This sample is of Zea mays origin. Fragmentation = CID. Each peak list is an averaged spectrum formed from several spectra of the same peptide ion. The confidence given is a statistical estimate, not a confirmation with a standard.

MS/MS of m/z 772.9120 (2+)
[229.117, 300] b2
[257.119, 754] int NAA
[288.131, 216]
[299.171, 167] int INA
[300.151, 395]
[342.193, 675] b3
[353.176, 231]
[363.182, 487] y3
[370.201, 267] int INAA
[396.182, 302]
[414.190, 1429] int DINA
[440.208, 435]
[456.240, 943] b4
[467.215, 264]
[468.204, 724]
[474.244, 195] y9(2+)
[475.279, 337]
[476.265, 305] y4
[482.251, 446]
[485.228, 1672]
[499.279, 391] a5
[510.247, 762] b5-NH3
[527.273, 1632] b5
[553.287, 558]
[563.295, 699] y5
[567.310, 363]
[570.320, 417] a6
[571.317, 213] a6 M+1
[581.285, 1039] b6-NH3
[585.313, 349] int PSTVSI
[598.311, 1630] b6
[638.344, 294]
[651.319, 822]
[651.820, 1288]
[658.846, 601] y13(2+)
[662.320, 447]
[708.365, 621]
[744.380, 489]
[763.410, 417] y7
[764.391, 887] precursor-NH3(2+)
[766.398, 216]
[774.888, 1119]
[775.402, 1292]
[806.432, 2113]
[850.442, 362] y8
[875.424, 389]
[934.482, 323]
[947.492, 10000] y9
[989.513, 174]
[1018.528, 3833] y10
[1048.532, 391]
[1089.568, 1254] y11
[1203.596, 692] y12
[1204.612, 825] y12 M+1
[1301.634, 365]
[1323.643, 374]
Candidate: IDINAAPSTVSISEK
Conf.: 99%
Modifications: none | Theoretical neutral mass: 1543.8094 Da | Intensity explained: 65% | Backbone bonds with an ion: 10 of 14